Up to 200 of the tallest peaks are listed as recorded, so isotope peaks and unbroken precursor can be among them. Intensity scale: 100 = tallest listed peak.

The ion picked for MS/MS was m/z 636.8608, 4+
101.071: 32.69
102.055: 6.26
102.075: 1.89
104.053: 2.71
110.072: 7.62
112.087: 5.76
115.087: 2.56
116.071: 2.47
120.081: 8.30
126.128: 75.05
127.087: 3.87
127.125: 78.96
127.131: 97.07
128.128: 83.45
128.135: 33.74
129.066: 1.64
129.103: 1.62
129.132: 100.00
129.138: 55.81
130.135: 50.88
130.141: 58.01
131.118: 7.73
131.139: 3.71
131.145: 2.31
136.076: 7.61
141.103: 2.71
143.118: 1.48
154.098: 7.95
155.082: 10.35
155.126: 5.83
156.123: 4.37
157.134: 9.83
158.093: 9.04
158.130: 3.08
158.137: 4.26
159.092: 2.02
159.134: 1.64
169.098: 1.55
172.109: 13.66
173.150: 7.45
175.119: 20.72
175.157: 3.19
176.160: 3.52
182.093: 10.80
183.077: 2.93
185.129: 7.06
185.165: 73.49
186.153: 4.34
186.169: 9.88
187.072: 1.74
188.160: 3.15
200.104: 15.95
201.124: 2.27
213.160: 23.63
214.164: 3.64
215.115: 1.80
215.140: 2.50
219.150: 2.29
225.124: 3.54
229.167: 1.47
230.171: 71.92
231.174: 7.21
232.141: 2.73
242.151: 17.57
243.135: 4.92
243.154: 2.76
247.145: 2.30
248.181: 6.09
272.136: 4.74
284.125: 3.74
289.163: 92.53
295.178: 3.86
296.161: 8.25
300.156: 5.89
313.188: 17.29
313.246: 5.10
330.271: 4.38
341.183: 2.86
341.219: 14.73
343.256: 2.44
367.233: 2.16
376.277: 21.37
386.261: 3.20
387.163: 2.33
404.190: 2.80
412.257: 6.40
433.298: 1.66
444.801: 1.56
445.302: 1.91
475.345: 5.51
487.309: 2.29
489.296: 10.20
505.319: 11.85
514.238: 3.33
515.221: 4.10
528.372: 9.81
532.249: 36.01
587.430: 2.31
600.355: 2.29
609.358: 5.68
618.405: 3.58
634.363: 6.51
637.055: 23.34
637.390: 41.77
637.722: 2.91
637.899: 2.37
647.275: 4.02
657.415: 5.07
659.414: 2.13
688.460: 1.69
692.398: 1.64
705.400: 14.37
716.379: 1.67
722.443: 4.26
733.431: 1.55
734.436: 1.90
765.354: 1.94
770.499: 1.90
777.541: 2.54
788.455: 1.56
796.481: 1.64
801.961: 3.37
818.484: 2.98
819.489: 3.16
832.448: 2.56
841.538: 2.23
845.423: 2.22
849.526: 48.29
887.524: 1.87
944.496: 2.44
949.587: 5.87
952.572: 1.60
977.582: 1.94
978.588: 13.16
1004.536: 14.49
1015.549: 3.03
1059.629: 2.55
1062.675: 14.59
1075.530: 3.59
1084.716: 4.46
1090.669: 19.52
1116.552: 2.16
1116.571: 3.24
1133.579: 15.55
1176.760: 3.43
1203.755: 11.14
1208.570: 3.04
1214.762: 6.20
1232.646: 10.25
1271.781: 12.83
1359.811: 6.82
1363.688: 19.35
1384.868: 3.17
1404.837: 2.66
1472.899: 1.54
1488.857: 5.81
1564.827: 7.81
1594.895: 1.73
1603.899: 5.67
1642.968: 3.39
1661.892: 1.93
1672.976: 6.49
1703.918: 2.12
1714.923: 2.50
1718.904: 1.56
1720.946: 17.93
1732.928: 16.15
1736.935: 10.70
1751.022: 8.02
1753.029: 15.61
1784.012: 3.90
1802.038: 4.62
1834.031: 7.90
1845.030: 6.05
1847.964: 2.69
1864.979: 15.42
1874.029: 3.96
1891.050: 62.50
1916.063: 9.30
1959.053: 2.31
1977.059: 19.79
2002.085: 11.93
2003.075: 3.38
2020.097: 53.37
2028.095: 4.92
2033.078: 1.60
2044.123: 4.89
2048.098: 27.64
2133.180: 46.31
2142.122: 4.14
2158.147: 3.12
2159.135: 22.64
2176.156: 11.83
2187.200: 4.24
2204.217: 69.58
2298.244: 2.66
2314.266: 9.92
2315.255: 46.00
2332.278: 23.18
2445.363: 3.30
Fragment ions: y1 +R 175.119, y2 +G 232.141, y3 +G 289.163, y4 +D 404.190, y5 +Q 532.249, y6 +D 647.275, y7 +K(+229.16) 1004.536, y8 +E 1133.579, y9 +V 1232.646, y10 +M 1363.688, y11 +K(+229.16) 1720.946, y12 +L 1834.031, y13 +G 1891.050, y14 +E 2020.097, y15 +L 2133.180, y16 +A 2204.217, y17 +Q 2332.278, y18 +L 2445.363, b2 +VL 213.160, b3 +Q 341.219, b4 +A 412.257, b13++ 949.587, y1-NH3 158.093, y2-NH3 215.115, y3-NH3 272.136, y4-NH3 387.163, y5-H2O 514.238, y5-NH3 515.221, y8-NH3 1116.552, y11-NH3 1703.918, y13-NH3 1874.029, y14-H2O 2002.085, y16-NH3 2187.200, y17-H2O 2314.266, y17-NH3 2315.255, a2 185.165, internal AL-CO 157.134, internal QA-CO 172.109, internal AL 185.129, internal EG 187.072, internal QA 200.104, internal LE-CO 215.140, internal LE-H2O 225.124, internal LQ 242.151, internal LE 243.135, internal LEG 300.156, internal LQA 313.188, internal EK(+229.16) 487.309, internal GLK(+229.16) 528.372, internal EGLK(+229.16) 657.415, internal GLK(+229.16)M 659.414, internal K(+229.16)DQD 716.379, imm Q 101.071, imm E 102.055, imm M 104.053, imm R-NH3 112.087, whole tag 230.171, reporter ion 126.128, reporter ion 127.125, reporter ion 127.131, reporter ion 128.128, reporter ion 128.135, reporter ion 129.132, reporter ion 129.138, reporter ion 130.135, reporter ion 130.141, reporter ion 131.139, reporter ion 131.145, imm Q 13C 102.075, a2 13C 186.169, b2 13C 214.164, whole tag 13C 231.174, internal LQ 13C 243.154, y14-H2O 13C 2003.075
What it could be:
  VLQALEGLK(+229.16)MVEK(+229.16)DQDGGR (high)
Chemical formula: C104[13C]8H192N28[15N]2O34S
Calculated mass: 2543.4147 Da
Error: -0.2 ppm
Intensity explained: 68%
Bonds covered: 18 of 18
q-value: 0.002
Protein match: Small ribosomal subunit protein eS19 (RPS19, P39019)
Position in protein: 103-121
Taxon: Homo sapiens
Residues whose order the peaks leave open: none

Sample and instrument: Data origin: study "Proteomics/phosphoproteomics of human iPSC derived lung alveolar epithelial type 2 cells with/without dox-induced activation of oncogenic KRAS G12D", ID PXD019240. The sample comes from Homo sapiens. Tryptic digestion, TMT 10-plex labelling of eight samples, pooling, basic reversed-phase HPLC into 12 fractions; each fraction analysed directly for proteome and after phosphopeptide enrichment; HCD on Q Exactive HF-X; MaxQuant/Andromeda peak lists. Conditions of this sample: strain: iPSC line with NKX2-1 GFP and SFTPC tdTomato reporters; material: iPSC-derived alveolar epithelial type 2 cells; genotype: doxycycline-inducible KRAS G12D in AAVS1; extract: whole proteome; tmt mix: doxycycline vs vehicle. Digestion protease: trypsin. Which instrument? Q Exactive HF-X. Charge deconvolution was applied to those fragments whose charge was readable.